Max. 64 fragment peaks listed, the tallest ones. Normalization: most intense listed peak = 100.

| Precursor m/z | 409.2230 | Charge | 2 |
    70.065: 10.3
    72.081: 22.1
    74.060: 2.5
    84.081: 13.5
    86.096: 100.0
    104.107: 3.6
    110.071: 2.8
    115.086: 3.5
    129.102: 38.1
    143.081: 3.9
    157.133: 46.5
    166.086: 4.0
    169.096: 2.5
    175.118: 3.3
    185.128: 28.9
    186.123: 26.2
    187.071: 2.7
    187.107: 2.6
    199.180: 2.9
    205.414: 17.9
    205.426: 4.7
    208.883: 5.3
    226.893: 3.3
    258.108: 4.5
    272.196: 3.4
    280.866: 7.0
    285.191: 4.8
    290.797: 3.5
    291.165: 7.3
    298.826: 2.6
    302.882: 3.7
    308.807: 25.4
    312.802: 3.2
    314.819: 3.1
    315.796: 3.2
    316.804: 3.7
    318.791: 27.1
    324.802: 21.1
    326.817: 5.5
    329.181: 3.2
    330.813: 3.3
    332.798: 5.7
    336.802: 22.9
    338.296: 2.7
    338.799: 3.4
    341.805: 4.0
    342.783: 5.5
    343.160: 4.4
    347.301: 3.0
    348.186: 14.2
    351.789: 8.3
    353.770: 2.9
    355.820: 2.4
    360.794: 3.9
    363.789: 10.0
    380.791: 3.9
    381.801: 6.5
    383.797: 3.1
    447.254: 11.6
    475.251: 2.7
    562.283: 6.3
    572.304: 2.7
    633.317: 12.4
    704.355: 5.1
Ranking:
1. LAADVGKGS: 99%
Modified residues: none
Elemental formula: C34H60N10O13
Monoisotopic mass: 816.4341 Da
Intensity explained: 51%
Source protein: ADP/ATP translocase 1 (Slc25a4, P48962)
Residues: 141-149
Precursor neutral mass: 816.431 Da
Cleavage: one end was not made by the enzyme
Interpreted peaks:
immonium L/I 86.096
a2 157.133
b2 185.128
GK internal 186.123
immonium V 72.081
y4 348.186
immonium K-NH3 84.081
y7 633.317
y5 447.254
y3 291.165
y6 562.283
y8 704.355
VGK internal 285.191
AAD internal 258.108
ADVG internal 343.160
y4-NH3++ 166.086
AA internal 143.081
AA-CO internal 115.086
AD internal 187.071

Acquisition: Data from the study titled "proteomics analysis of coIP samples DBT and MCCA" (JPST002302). Taxonomy: Mus musculus. Recorded for this sample: genotype: wild type; treatment: anti-DBT antibody pull-down. Proteolysis was carried out with trypsin. Fragmentation: HCD; instrument: Q Exactive.